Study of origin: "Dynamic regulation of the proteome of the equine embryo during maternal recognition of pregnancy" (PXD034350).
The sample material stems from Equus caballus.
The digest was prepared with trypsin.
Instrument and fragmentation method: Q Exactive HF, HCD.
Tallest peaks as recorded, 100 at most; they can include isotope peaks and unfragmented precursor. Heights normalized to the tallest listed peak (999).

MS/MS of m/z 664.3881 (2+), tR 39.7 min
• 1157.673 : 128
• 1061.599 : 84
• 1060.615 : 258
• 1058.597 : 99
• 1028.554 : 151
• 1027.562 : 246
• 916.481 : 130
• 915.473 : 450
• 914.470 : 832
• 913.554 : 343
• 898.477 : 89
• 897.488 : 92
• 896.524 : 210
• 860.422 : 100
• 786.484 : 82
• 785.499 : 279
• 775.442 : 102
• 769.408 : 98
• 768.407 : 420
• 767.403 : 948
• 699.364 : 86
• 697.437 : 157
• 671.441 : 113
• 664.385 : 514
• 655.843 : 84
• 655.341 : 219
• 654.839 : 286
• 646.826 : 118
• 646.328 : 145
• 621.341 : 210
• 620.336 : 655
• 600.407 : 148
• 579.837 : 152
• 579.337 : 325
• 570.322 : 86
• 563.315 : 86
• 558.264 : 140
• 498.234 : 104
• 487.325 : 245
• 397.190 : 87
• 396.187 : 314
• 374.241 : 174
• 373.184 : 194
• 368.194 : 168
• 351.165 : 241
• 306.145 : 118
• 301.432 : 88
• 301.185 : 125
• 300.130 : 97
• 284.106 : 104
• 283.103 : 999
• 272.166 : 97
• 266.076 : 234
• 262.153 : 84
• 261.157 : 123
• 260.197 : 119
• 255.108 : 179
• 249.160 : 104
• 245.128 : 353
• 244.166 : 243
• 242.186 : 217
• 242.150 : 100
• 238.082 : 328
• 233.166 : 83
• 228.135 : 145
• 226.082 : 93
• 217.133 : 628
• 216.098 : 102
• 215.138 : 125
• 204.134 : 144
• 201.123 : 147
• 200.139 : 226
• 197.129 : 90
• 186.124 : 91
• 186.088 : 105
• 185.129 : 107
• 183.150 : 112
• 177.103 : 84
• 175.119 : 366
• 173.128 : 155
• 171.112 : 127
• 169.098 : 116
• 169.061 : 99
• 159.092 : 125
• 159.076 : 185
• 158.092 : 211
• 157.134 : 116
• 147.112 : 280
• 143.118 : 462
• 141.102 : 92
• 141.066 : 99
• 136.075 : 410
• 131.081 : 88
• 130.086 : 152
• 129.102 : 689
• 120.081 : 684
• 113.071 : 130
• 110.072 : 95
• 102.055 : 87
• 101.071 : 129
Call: AVPFQNAILNIK (prob. 0.99)
Elemental formula: C62H102N16O16 | Theoretical neutral mass: 1326.7660 Da | Mass error: -3.3 ppm | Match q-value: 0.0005 | Source protein: ADP-ribosylation factor-like protein 15 (ARL15, A0A9L0SE54) | Location: 94-105 | Organism: Equus caballus | Observed mass: 1326.762 Da | Order not shown by the fragments: A1-V2
Peak annotations:
y1 +K	147.112
y2 +I	260.197
y3 +N	374.241
y4 +L	487.325
y5 +I	600.407
y6 +A	671.441
y7 +N	785.499
y8 +Q	913.554
y9 +F	1060.615
y10 +P	1157.673
y10++	579.337
b2 +AV	171.112
y1-H2O	129.102
y1-NH3	130.086
y2-H2O	242.186
y8-NH3	896.524
a2	143.118
int(PFQNA)	558.264
immonium Q	101.071
immonium F	120.081
y10++ 13C	579.837